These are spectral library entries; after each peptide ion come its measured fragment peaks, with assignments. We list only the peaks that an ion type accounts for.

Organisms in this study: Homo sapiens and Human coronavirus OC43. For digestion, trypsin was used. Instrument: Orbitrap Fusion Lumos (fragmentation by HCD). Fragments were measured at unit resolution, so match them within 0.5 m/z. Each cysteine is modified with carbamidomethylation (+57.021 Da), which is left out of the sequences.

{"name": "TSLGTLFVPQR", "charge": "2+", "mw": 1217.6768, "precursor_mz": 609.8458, "peakList": [[120.01, 28, "immonium F"], [175.09, 24, "y1+"], [189.13, 22, "b2+"], [284.17, 32, "b3-H2O+"], [302.09, 14, "b3+"], [382.18, 14, "y3-H2O+"], [383.20, 32, "y3-NH3+"], [400.23, 60, "y3+"], [499.26, 30, "y4+"], [601.11, 14, "precursor-H2O++"], [646.51, 100, "y5+"], [759.35, 41, "y6+"], [760.34, 21, "y6+ iso1"], [860.33, 26, "y7+"], [917.49, 70, "y8+"], [1030.43, 14, "y9+"]]}
Conf.: firm

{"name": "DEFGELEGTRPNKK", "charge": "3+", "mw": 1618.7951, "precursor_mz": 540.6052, "peakList": [[147.11, 6, "y1+"], [217.10, 38, "a2+"], [245.14, 26, "b2+"], [275.19, 2, "y2+"], [392.15, 3, "b3+"], [400.71, 4, "y7++"], [465.31, 9, "y8++"], [486.29, 4, "y4+"], [522.06, 24, "y9++"], [586.23, 8, "y10++"], [606.07, 13, "y11-H2O++"], [615.02, 82, "y11++"], [679.81, 14, "y12-NH3++ or y12-H2O++"], [688.56, 100, "y12++"], [743.37, 4, "y6+"], [800.41, 12, "y7+"], [801.50, 4, "y7+ iso1"], [929.43, 11, "y8+"], [930.44, 3, "y8+ iso1"], [1042.51, 4, "y9+"]]}
Conf.: firm

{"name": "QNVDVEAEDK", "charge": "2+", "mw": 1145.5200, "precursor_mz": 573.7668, "peakList": [[129.11, 71, "y1-H2O+"], [147.10, 61, "y1+"], [215.12, 30, "a2+"], [225.10, 38, "b2-H2O+"], [226.09, 89, "b2-NH3+"], [243.12, 46, "b2+"], [262.18, 100, "y2+"], [325.19, 64, "b3-NH3+"], [373.15, 25, "y3-H2O+"], [391.21, 28, "y3+"], [439.11, 30, "b4-H2O+"], [440.21, 98, "b4-NH3+"], [441.21, 35, "b4-NH3+ iso1"], [462.21, 67, "y4+"], [539.15, 24, "b5-NH3+"], [556.39, 68, "b5+"], [591.23, 80, "y5+"], [690.25, 71, "y6+"], [805.24, 75, "y7+"], [904.23, 25, "y8+"]]}
Conf.: firm

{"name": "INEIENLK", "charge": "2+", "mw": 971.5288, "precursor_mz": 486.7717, "peakList": [[129.09, 10, "y1-H2O+"], [147.07, 15, "y1+"], [200.14, 13, "a2+"], [211.16, 13, "b2-NH3+"], [228.18, 24, "b2+"], [260.17, 6, "y2+"], [340.16, 10, "b3-NH3+"], [357.24, 27, "b3+"], [374.23, 18, "y3+"], [430.43, 18, "y7++"], [503.24, 34, "y4+"], [504.24, 8, "y4+ iso1"], [581.31, 6, "b5-H2O+"], [599.26, 9, "b5+"], [616.28, 28, "y5+"], [617.24, 9, "y5+ iso1"], [713.22, 5, "b6+"], [727.36, 11, "y6-H2O+"], [745.38, 100, "y6+"], [746.57, 16, "y6+ iso1"], [859.31, 60, "y7+"], [860.40, 21, "y7+ iso1"]]}
Conf.: firm

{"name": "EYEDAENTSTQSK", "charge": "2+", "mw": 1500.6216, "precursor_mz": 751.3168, "peakList": [[128.94, 10, "y1-H2O+"], [135.98, 18, "immonium Y"], [265.15, 100, "a2+"], [463.24, 16, "y4+"], [651.11, 11, "y6+"], [765.22, 37, "y7+"], [894.27, 28, "y8+"], [965.29, 33, "y9+"], [966.34, 23, "y9+ iso1"], [1080.35, 30, "y10+"], [1209.36, 10, "y11+"]]}
Conf.: firm